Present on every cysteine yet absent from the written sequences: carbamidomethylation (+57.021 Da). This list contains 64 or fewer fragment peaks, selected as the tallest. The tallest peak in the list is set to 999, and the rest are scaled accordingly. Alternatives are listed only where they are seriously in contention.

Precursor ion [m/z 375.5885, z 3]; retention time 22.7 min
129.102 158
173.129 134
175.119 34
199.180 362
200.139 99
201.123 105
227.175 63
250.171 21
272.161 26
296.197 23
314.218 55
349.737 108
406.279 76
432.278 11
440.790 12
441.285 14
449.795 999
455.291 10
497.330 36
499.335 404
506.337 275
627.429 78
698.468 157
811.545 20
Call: IISLAKPKVR - almost certain, 99%
Modified residues: none; Formula: C52H97N15O12; Calculated monoisotopic mass: 1123.7441 Da; Precursor error: -0.4 ppm; Bonds covered: 7 of 9; Measured neutral mass: 1123.744 Da
What each peak is: 173.129 = internal-IS-CO, 175.119 = y1, 199.180 = a2, 200.139 = internal-AK, 201.123 = internal-IS, 227.175 = b2, 250.171 = y4²⁺, 272.161 = internal-SLA, 296.197 = b3-H2O, 314.218 = y5²⁺, 349.737 = y6²⁺, 406.279 = y7²⁺, 440.790 = y8-H2O²⁺, 441.285 = y8-NH3²⁺, 449.795 = y8²⁺, 497.330 = y9-H2O²⁺, 499.335 = y4, 506.337 = y9²⁺, 627.429 = y5, 698.468 = y6, 811.545 = y7

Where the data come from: Conditions of this sample: run type: standard. Fragmentation technique: HCD. Source: synthetic peptides.